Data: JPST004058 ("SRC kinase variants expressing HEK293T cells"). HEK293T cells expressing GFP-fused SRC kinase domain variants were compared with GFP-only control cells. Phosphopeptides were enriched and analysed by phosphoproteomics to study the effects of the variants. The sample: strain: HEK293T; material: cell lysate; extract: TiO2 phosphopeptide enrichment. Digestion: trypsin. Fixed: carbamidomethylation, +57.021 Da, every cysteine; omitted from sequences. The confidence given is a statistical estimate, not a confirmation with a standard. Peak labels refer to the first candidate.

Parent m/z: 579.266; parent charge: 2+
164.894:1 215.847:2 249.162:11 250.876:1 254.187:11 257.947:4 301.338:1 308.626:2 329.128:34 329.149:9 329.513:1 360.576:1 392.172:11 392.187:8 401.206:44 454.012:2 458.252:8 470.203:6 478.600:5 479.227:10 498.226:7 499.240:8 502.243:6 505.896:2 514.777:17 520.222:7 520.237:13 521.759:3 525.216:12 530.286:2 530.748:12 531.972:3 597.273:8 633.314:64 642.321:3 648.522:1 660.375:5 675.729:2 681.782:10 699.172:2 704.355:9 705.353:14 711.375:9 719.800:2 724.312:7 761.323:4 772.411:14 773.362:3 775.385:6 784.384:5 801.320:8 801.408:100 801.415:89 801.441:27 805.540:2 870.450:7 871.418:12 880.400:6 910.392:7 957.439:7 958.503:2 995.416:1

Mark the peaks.
m/z 329.128: a2
m/z 392.172: y3
m/z 401.206: y7++
m/z 520.237: y4
m/z 525.216: b4
m/z 530.286: prec-H3PO4++
m/z 633.314: y5
m/z 704.355: y6
m/z 784.384: y7-NH3
m/z 801.408: y7

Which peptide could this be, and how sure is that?
Y[Phospho]LPALQGCR
Estimated confidence: 99%

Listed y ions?
y3, y4, y5, y6 and y7.

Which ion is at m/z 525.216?
The ion b4 gives the peak at m/z 525.216; it corresponds to the first 4 residues (YLPA), charge 1+.

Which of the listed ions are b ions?
b4.